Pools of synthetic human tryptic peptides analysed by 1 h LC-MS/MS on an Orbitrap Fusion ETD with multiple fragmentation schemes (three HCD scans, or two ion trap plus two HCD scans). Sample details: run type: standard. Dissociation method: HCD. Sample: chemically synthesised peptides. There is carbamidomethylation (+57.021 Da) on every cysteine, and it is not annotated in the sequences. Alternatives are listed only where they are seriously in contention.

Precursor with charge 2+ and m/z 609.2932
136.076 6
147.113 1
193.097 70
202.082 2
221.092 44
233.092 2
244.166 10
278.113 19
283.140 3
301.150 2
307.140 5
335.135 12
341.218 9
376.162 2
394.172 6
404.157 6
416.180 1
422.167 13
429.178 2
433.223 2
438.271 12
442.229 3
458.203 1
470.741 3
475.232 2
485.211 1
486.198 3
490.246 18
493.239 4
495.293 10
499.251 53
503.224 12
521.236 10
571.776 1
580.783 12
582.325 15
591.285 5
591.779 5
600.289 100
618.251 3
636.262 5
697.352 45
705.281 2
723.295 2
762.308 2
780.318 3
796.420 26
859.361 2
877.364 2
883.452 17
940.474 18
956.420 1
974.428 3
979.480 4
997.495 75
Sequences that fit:
1. GYGGSVDSGPPPK 0.99
Mods: none | Molecular formula: C53H80N14O19 | Error: -0.5 ppm | Explained intensity: 96% | Bonds covered: 12 of 12 | Neutral mass: 1216.572 Da | Order not shown by the fragments: none
Peak labels: precursor-H2O++ 600.289, y11 997.495, a2 193.097, y11++ 499.251, y7 697.352, b2 221.092, y8 796.420, b3 278.113, y11-H2O++ 490.246, y10 940.474, y9 883.452, y6 582.325, b5 422.167, b4 335.135, y4 438.271, b6-H2O 503.224, y12++ 580.783, b6 521.236, y5 495.293, y2 244.166, y3 341.218, a5 394.172, b5-H2O 404.157, immonium Y 136.076, b7 636.262, a4 307.140, a6 493.239, y11-H2O 979.480, b9 780.318, y10++ 470.741, b7-H2O 618.251, y9++ 442.229, b11 974.428, b8 723.295, b9-H2O 762.308, b8-H2O 705.281, GGSV internal 301.150, b10 877.364, y9-H2O++ 433.223, b10-H2O 859.361, GGS internal 202.082, y12-H2O++ 571.776, b11-H2O 956.420, y1 147.113